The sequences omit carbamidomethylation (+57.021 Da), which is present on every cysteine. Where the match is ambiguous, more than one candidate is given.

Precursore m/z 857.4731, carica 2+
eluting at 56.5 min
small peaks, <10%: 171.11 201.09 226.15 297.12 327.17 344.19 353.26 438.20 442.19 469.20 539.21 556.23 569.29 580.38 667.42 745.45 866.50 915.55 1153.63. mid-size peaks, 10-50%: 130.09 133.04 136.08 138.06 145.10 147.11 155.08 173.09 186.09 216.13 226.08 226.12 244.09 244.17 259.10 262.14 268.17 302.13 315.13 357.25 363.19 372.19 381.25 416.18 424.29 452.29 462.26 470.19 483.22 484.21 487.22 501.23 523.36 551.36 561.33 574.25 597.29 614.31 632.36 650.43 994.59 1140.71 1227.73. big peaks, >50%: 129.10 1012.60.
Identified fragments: y(1) at 147.11, y(2) at 262.14, y(3) at 363.19, y(4) at 462.26, y(5) at 561.33, y(6) at 632.36, y(7) at 745.45, y(9) at 915.55, y(10) at 1012.60, y(11) at 1140.71, y(12) at 1227.73, b(2) at 173.09, b(3) at 302.13, b(4) at 416.18, b(5) at 487.22, b(6) at 574.25, b(12) at 1153.63, y(1)-H2O at 129.10, y(1)-NH3 at 130.09, y(10)-H2O at 994.59, b(2)-H2O at 155.08, b(5)-H2O at 469.20, b(5)-NH3 at 470.19, b(6)-H2O at 556.23, a(2) at 145.10, GL internal at 171.11, NA internal at 186.09, AE internal at 201.09, SK internal at 216.13, EN-H2O internal at 226.08, KP internal at 226.15, EN internal at 244.09, PGL internal at 268.17, AEN-H2O internal at 297.12, AEN internal at 315.13, PGLL internal at 381.25, PGLLA internal at 452.29, PGLLAV internal at 551.36
Proposed peptide: TAENASKPGLLAVVTDK
Chance of being right: 0.99
Lower-ranked matches: none
PTMs: none; Intensity explained: 72%; Cleavages seen: 14 of 16; Neutral mass: 1712.932 Da

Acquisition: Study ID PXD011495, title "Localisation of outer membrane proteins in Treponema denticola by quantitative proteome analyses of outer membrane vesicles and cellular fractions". The sample analysed here came from Treponema denticola ATCC 35405. The sample: strain: ATCC 35405. Proteolysis was carried out with trypsin. Spectra were acquired by HCD fragmentation; the instrument was Q Exactive.